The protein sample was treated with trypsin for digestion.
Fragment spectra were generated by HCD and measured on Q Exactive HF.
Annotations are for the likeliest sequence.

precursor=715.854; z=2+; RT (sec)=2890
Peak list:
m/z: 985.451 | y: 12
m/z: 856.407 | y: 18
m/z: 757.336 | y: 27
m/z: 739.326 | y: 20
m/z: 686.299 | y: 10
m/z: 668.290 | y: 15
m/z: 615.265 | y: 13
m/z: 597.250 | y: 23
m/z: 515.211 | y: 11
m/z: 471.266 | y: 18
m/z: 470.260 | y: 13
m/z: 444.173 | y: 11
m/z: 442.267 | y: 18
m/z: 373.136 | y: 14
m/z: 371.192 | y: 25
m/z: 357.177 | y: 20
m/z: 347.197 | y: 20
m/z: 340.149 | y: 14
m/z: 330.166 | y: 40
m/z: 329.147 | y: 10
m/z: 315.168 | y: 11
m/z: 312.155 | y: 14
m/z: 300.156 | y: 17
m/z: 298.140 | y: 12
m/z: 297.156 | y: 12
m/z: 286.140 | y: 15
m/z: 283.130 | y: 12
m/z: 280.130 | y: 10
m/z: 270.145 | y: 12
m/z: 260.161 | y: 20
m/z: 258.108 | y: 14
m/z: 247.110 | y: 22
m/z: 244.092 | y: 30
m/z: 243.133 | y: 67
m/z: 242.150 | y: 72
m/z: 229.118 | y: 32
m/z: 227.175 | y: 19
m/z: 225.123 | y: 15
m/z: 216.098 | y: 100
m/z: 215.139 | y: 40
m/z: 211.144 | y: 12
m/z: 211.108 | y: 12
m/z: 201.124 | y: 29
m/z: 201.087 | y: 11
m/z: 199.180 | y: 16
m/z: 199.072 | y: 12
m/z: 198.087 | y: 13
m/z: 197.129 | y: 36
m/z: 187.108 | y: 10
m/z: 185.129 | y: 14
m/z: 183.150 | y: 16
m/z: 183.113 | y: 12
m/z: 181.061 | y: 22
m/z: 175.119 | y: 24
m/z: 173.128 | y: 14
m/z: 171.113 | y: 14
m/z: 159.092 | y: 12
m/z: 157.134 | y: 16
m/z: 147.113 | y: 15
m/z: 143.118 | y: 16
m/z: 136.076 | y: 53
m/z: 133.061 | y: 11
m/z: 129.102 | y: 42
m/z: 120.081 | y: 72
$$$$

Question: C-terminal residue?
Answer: Leucine or isoleucine (L/I).

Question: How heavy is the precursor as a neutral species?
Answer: 1429.693 Da [(m/z − 1.00728) × 2].

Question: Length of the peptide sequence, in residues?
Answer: 13 residues long.

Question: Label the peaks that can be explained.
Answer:
m/z 215.14: a(2)
m/z 225.12: b(2)-H2O
m/z 242.15: y(2)-H2O
m/z 243.13: b(2)
m/z 260.16: y(2)
m/z 297.16: internal VSQ-H2O
m/z 300.16: internal AVE
m/z 315.17: internal VSQ
m/z 329.15: internal QEA
m/z 330.17: a(3)
m/z 340.15: b(3)-H2O
m/z 347.20: y(3)
m/z 357.18: internal IDQ
m/z 371.19: internal EAAV
m/z 373.14: internal DQE
m/z 444.17: internal DQEA
m/z 597.25: b(5)-H2O
m/z 615.27: b(5)
m/z 668.29: b(6)-H2O
m/z 686.30: b(6)
m/z 739.33: b(7)-H2O
m/z 757.34: b(7)
m/z 856.41: b(8)
m/z 985.45: b(9)

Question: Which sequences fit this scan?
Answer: EIDQEAAVEVSQL
How sure: 0.99

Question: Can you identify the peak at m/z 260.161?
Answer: The peak at m/z 260.161 belongs to y(2), i.e. the last 2 residues (QL), charge 1+.

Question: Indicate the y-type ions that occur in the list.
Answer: y2 and y3.